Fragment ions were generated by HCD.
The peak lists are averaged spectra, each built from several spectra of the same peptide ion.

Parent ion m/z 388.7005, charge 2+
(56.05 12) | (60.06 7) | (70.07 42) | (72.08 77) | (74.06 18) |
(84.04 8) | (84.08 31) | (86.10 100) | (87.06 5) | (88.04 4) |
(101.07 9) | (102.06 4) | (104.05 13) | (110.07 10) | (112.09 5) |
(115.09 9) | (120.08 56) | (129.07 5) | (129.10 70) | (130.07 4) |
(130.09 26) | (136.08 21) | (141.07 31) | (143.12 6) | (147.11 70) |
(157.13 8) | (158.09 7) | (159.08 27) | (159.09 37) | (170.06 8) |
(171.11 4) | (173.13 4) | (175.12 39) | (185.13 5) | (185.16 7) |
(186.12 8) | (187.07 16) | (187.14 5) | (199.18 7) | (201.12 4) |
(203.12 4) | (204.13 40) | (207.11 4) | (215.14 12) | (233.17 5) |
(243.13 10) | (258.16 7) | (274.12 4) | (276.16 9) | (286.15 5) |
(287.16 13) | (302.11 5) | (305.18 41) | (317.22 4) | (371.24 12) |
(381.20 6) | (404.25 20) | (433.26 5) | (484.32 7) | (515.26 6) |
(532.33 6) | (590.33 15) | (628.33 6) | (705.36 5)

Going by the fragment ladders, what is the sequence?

The precursor has m/z 388.7005 and charge 2+, which gives a neutral mass of 775.386 Da.

y series | from C-terminus | start H2O + H+ (19.018):
y1 147.11: +128.09 = K
y2 204.13: +57.02 = G
y3 305.18: +101.05 = T
y4 404.25: +99.07 = V
y5 590.33: +186.08 = W
y6 705.36: +115.03 = D
Between the last y ion and the whole peptide (MH+): 71.03 = A

The matching peptide is ADWVTGK; 775.386 Da is its calculated mass.

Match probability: 0.99
Peaks accounted for:
- immonium V, 72.08
- y1-H2O, 129.10
- y1, 147.11
- y3, 305.18
- y2, 204.13
- immonium W, 159.09
- immonium K-NH3, 84.08
- a2, 159.08
- y1-NH3, 130.09
- y4, 404.25
- immonium T, 74.06
- b2, 187.07
- y5, 590.33
- y5-NH3++, 287.16
- y2-H2O, 186.12
- y6, 705.36
- immonium D, 88.04